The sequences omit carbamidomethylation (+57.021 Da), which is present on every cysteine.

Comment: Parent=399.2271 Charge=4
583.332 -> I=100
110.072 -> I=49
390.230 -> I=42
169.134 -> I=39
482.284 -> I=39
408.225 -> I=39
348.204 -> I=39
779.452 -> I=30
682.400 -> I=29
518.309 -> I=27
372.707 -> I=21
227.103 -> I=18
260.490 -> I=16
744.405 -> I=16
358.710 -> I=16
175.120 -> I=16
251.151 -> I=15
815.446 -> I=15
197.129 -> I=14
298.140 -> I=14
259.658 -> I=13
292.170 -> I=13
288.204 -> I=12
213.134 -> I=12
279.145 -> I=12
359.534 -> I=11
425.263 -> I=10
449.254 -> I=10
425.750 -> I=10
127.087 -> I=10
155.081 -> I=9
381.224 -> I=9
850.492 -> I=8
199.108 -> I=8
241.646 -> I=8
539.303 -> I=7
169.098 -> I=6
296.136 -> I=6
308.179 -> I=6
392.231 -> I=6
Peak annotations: 175.120 -> y1 +R | 288.204 -> y2 +I | 425.263 -> y3 +H | 213.134 -> y3(2+) | 482.284 -> y4 +G | 241.646 -> y4(2+) | 583.332 -> y5 +T | 292.170 -> y5(2+) | 682.400 -> y6 +V | 779.452 -> y7 +P | 390.230 -> y7(2+) | 260.490 -> y7(3+) | 850.492 -> y8 +A | 425.750 -> y8(2+) | 359.534 -> y10(3+) +PE | 348.204 -> b3 +PIH | 518.309 -> b5 +LG | 259.658 -> b5(2+) | 744.405 -> b7 +PE | 372.707 -> b7(2+) | 815.446 -> b8 +A | 408.225 -> b8(2+) | 381.224 -> y7-H2O(2+) | 127.087 -> internal-GP-CO | 155.081 -> internal-GP | 169.098 -> internal-AP | 169.134 -> internal-PV-CO | 197.129 -> internal-PV | 199.108 -> internal-PE-CO | 227.103 -> internal-PE | 251.151 -> internal-IH | 296.136 -> internal-TGH | 298.140 -> internal-PEA | 110.072 -> immonium H
Proposed peptides:
1. PIHLGPEAPVTGHIR (prob. 0.99)
Elemental formula: C72H116N22O19
Calculated monoisotopic mass: 1592.8787 Da
Mass error: +0.4 ppm
Share of listed intensity explained: 93%
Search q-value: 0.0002
Measured neutral mass: 1592.879 Da

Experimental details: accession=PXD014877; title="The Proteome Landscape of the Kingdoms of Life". The sample: organism: Gallus gallus; fraction: high-pH fraction 7. The digestion used trypsin. Data were collected with HCD fragmentation on Q Exactive.